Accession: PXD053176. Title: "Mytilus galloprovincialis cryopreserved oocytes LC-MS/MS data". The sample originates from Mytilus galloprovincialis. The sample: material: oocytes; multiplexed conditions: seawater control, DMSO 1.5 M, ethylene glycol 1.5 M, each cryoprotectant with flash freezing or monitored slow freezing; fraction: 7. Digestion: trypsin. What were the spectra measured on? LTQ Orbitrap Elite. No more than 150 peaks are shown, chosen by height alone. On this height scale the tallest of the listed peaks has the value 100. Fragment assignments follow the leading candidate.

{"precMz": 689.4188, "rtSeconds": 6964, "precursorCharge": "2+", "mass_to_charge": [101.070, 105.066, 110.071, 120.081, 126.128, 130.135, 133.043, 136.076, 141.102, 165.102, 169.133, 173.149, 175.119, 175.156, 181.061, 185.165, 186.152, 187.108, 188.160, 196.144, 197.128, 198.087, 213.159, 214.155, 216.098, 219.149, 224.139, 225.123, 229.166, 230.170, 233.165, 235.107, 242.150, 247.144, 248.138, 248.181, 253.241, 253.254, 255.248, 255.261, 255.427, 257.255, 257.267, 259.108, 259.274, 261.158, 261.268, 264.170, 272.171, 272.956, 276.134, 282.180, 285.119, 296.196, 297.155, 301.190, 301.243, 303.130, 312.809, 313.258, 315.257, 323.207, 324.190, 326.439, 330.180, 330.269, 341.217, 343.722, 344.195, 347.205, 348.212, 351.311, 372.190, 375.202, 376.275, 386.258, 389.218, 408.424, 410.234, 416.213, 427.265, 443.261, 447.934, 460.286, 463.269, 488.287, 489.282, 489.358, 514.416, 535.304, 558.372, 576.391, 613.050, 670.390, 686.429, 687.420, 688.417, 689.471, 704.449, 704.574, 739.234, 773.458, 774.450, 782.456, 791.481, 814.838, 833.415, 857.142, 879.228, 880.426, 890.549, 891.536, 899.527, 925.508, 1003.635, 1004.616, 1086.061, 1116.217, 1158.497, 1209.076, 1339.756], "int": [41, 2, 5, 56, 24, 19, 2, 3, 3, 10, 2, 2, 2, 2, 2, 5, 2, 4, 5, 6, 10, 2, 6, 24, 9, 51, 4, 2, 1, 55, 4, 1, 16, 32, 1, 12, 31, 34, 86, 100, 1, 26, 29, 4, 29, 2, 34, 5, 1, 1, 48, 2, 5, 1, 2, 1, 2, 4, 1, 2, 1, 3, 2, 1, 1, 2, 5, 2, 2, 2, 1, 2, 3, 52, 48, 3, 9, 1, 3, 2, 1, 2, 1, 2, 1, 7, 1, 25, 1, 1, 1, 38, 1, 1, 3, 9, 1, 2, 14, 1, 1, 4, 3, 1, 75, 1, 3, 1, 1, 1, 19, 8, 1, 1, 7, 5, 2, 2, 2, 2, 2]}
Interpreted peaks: 376.28 y1 +K(+229.16); 489.36 y2 +L; 576.39 y3 +S; 704.45 y4 +Q; 791.48 y5 +S; 890.55 y6 +V; 1003.64 y7 +L; 247.14 b2 +VF; 375.20 b3 +Q; 488.29 b4 +L; 687.42 y4-NH3; 774.45 y5-NH3; 219.15 a2; 347.21 a3; 285.12 internal SQS-H2O; 303.13 internal SQS; 341.22 internal QLV; 389.22 internal FQL; 416.21 internal SQSL; 101.07 imm(Q); 120.08 imm(F); 230.17 tag ion; 126.13 tag reporter; 130.14 tag reporter; 348.21 a3 iso1; 688.42 y4-NH3 iso1
Call: VFQLVSQSLK(+229.16) 99%
Mods: a TMT 6/10/11-plex tag on K10 | Formula: C61[13C]4H109N14[15N]O17 | Calculated mass: 1376.8230 Da | Error: +0.0 ppm | Matched intensity: 47% | Backbone bonds with an ion: 8 of 9 | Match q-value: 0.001 | Source protein: Uncharacterized protein (MGAL_10B083541, A0A8B6H0J3) | Precursor neutral mass: 1376.823 Da | Residues the ladder does not order: V1-F2